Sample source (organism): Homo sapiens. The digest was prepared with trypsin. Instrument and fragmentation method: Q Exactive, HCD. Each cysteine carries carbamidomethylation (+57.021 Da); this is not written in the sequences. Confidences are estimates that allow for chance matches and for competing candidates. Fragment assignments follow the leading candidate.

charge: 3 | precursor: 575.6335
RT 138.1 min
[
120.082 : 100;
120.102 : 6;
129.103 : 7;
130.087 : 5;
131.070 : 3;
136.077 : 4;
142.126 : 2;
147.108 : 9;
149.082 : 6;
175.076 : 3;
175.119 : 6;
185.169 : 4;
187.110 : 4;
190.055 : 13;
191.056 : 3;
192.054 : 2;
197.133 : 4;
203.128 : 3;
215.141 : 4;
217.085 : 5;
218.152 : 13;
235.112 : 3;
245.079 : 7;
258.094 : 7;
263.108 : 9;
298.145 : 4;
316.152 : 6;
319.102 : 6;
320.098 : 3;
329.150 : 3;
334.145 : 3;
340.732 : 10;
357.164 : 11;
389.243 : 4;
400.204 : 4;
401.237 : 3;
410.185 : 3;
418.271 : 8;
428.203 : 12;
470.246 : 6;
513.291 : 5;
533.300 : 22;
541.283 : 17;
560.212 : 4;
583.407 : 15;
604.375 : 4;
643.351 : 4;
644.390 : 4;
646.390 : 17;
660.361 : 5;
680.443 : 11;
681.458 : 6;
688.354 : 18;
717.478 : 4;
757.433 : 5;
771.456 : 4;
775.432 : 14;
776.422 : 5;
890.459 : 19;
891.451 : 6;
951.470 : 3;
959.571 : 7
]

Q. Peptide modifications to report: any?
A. No, none.

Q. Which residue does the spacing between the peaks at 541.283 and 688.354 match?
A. The gap comes to 147.071. The residue that fits is phenylalanine (F), residue mass 147.068.

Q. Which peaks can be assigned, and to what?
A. 120.08 F immonium, 129.10 y_1-H2O+, 130.09 y_1-NH3+, 217.09 DE-CO internal, 218.15 y_2+, 235.11 FD-CO internal, 245.08 DE internal, 258.09 PC internal, 263.11 FD internal, 298.15 LDS-H2O internal, 316.15 LDS internal, 357.16 PCV internal, 400.20 a_4+, 401.24 y_4-NH3+, 410.19 b_4-H2O+, 418.27 y_4+, 428.20 b_4+, 513.29 a_5+, 533.30 y_5+, 541.28 b_5+, 646.39 y_6+, 660.36 a_6+, 688.35 b_6+, 757.43 y_7-H2O+, 775.43 y_7+, 890.46 y_8+

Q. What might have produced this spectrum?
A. {"APCVLFFDELDSIAK": "99%"}

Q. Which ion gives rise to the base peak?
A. Peak at m/z 120.082, assigned F immonium: the immonium ion of phenylalanine.

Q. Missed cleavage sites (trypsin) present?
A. There are none.

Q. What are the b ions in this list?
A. b4, b5 and b6.

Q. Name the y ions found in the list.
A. y2, y4, y5, y6, y7 and y8.